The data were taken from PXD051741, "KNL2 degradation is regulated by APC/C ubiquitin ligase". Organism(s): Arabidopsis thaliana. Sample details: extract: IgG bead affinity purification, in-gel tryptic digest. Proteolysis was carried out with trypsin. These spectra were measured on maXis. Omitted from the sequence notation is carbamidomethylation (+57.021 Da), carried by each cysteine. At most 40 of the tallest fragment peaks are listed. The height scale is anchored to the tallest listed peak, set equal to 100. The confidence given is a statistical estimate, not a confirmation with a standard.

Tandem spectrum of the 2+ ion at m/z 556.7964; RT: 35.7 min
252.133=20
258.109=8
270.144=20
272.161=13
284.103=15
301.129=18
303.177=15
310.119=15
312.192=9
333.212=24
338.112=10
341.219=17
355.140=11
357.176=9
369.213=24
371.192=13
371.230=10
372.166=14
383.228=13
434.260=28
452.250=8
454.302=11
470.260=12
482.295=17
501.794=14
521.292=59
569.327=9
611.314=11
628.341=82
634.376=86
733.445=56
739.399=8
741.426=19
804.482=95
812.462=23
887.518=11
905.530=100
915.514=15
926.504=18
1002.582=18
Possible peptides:
- WNALPVEQR (99%)
Chemical formula: C50H77N15O14 | Calculated monoisotopic mass: 1111.5774 Da | Matched intensity: 24% | Bond coverage: 5 of 8 | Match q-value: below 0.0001 | Measured neutral mass: 1111.578 Da
Peak labels:
252.133=20 = n/a
258.109=8 = n/a
270.144=20 = n/a
272.161=13 = n/a
284.103=15 = b2-NH3
301.129=18 = b2
303.177=15 = y2
310.119=15 = n/a
312.192=9 = n/a
333.212=24 = n/a
338.112=10 = n/a
341.219=17 = n/a
355.140=11 = b3-NH3
357.176=9 = internal VEQ
369.213=24 = n/a
371.192=13 = n/a
371.230=10 = n/a
372.166=14 = b3
383.228=13 = n/a
434.260=28 = n/a
452.250=8 = n/a
454.302=11 = n/a
470.260=12 = n/a
482.295=17 = n/a
501.794=14 = n/a
521.292=59 = n/a
569.327=9 = n/a
611.314=11 = y5-NH3
628.341=82 = y5
634.376=86 = n/a
733.445=56 = n/a
739.399=8 = n/a
741.426=19 = y6
804.482=95 = n/a
812.462=23 = y7
887.518=11 = n/a
905.530=100 = n/a
915.514=15 = n/a
926.504=18 = y8
1002.582=18 = n/a